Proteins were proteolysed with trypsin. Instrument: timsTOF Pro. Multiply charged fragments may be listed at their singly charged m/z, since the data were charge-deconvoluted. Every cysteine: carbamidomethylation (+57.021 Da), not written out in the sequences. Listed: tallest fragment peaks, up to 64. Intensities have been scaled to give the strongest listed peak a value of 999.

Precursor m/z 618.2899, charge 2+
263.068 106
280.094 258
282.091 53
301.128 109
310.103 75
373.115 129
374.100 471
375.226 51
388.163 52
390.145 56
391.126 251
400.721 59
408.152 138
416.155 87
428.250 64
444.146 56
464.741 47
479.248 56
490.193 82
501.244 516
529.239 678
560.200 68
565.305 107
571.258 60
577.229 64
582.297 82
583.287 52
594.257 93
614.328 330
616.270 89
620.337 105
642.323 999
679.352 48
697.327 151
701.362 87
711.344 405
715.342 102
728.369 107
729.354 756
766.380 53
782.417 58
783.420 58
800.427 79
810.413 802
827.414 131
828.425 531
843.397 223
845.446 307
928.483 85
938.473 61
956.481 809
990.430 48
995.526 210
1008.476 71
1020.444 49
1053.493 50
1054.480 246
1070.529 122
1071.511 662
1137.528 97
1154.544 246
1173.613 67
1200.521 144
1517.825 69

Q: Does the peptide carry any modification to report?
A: Yes, it has oxidation on M10.

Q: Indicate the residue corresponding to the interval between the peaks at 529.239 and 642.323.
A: The observed gap, 113.084, agrees with the residue mass of leucine or isoleucine (L/I), 113.084.

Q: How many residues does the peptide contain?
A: 10 residues.

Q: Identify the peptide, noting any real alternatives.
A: LDYHISVQNM(ox) [99%]

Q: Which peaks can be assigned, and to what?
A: b_5 (642.323); b_8 (956.481); b_7-H2O (810.413); b_6 (729.354); b_4 (529.239); b_7 (828.425); a_4 (501.244); b_6-H2O (711.344); a_5 (614.328); y_2 (280.094); y_3-NH3 (391.126); y_3 (408.152); b_9 (1070.529); int. YH (301.128); y_2-NH3 (263.068); y_5 (594.257); a_6 (701.362); int. DYH (416.155); a_8 (928.483); y_4-NH3 (490.193); a_7 (800.427); int. ISVQ (428.250); y_5-NH3 (577.229); b_8-H2O (938.473); y_3-H2O (390.145); b_9-NH3 (1053.493); y_8-NH3 (990.430)